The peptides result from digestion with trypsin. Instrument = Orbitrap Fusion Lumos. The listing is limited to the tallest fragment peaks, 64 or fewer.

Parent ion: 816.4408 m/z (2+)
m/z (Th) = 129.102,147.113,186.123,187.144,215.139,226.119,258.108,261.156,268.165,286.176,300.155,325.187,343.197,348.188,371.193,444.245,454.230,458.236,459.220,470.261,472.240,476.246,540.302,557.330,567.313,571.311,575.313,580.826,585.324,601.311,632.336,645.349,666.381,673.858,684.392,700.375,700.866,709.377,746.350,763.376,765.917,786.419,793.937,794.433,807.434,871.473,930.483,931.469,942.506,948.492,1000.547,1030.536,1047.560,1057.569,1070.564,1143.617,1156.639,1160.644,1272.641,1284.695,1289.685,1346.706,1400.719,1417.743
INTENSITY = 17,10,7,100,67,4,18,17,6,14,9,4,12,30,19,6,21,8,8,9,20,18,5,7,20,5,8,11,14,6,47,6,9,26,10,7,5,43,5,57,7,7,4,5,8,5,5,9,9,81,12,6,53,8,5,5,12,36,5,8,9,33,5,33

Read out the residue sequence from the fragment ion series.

Precursor neutral mass is 1630.867 Da (m/z 816.4408, charge state 2+).

In the y series, reading runs from the C-terminus and begins at water plus a proton (19.018):
y1 147.113: +128.095 = K
y2 261.156: +114.043 = N
y3 348.188: +87.032 = S
y4 476.246: +128.058 = Q
y5 575.313: +99.067 = V
y6 632.336: +57.023 = G
y7 763.376: +131.040 = M
y8 948.492: +185.116 = K(+57.02)
y9 1047.560: +99.068 = V
y10 1160.644: +113.084 = L/I
y11 1289.685: +129.041 = E
y12 1346.706: +57.021 = G
y13 1417.743: +71.037 = A
Going from the last y ion to the whole peptide (MH+): 214.13 = maybe L/I + T; order not shown

Reading from the N-terminal end, the b series starts at a proton (1.007):
b2 215.139: +214.132 = maybe L/I + T; order not shown
b3 286.176: +71.037 = A
b4 343.197: +57.021 = G
b5 472.240: +129.043 = E
b6 585.324: +113.084 = L/I
b7 684.392: +99.068 = V
b(n) 1000.547: +316.155 = a gap, not read here
b(n) 1057.569: +57.022 = G
b(n) 1156.639: +99.070 = V
b(n) 1284.695: +128.056 = Q
MH+ minus water minus the last b ion: 329.17 = a gap, not read here

Combined: <gap 214.132>AGELVK[Carbamidomethyl]MGVQSNK. These steps give only the mass of each gap. L = Leu or Ile.

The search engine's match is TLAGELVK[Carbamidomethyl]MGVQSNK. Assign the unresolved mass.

The gap of 214.132 is TL, calculated 214.132.
The whole peptide comes to 1630.871 Da, against 1630.867 measured.

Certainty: probable
Fragment assignments:
m/z 147.113: y(1)
m/z 261.156: y(2)
m/z 348.188: y(3)
m/z 476.246: y(4)
m/z 575.313: y(5)
m/z 632.336: y(6)
m/z 763.376: y(7)
m/z 948.492: y(8)
m/z 1047.560: y(9)
m/z 1160.644: y(10)
m/z 580.826: y(10)(2+)
m/z 1289.685: y(11)
m/z 645.349: y(11)(2+)
m/z 1346.706: y(12)
m/z 673.858: y(12)(2+)
m/z 1417.743: y(13)
m/z 709.377: y(13)(2+)
m/z 765.917: y(14)(2+)
m/z 215.139: b(2)
m/z 286.176: b(3)
m/z 343.197: b(4)
m/z 472.240: b(5)
m/z 585.324: b(6)
m/z 684.392: b(7)
m/z 1000.547: b(9)
m/z 1057.569: b(10)
m/z 1156.639: b(11)
m/z 1284.695: b(12)
m/z 129.102: y(1)-H2O
m/z 458.236: y(4)-H2O
m/z 459.220: y(4)-NH3
m/z 746.350: y(7)-NH3
m/z 930.483: y(8)-H2O
m/z 931.469: y(8)-NH3
m/z 1030.536: y(9)-NH3
m/z 1143.617: y(10)-NH3
m/z 1400.719: y(13)-NH3
m/z 700.375: y(13)-H2O(2+)
m/z 700.866: y(13)-NH3(2+)
m/z 268.165: b(3)-H2O
m/z 325.187: b(4)-H2O
m/z 454.230: b(5)-H2O
m/z 567.313: b(6)-H2O
m/z 666.381: b(7)-H2O
m/z 187.144: a(2)
m/z 444.245: a(5)
m/z 557.330: a(6)
m/z 807.434: p-H2O(2+)
m/z 258.108: internal AGE
m/z 300.155: internal GEL
m/z 371.193: internal LAGE